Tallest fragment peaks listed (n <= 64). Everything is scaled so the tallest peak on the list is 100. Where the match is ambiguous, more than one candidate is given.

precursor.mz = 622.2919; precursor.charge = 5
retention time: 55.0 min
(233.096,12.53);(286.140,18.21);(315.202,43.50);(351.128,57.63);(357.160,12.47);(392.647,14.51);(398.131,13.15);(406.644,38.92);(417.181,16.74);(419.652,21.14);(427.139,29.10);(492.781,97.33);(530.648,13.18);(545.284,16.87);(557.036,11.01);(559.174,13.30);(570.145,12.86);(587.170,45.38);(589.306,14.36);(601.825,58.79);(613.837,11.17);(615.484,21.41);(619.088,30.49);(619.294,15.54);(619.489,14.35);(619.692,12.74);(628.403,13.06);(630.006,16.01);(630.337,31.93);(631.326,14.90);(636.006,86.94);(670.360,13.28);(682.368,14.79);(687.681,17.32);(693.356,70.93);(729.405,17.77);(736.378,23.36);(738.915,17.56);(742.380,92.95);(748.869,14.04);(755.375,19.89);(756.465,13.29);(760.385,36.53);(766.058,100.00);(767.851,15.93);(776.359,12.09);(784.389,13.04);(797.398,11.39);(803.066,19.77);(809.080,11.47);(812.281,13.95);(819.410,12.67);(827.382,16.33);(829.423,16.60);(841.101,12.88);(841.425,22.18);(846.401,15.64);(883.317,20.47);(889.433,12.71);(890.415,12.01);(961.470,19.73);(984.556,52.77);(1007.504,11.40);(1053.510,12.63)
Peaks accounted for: 766.058 [y19+++]; 742.380 [y18+++]; 636.006 [y15+++]; 693.356 [y17+++]; 587.170 [b4]; 406.644 [b6++]; 427.139 [b3]; 883.317 [b7]; 729.405 [y6]; 812.281 [b6]; 559.174 [a4]; 398.131 [b6-NH3++]; 841.101 [y21+++]
Suggested sequence: C[Carbamidomethyl]EHC[Carbamidomethyl]PQAFGDERELQRHLDLFQGHK (high, 90%)
Monoisotopic mass: 3106.4250 Da
Share of listed intensity explained: 34%
Protein match: Zinc finger protein 711 (ZNF711, Q9Y462)
Organism: Homo sapiens
Precursor neutral mass: 3106.423 Da

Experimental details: Material from Homo sapiens was analysed. Protease for the digest: trypsin. The technique used to fragment the peptides was HCD.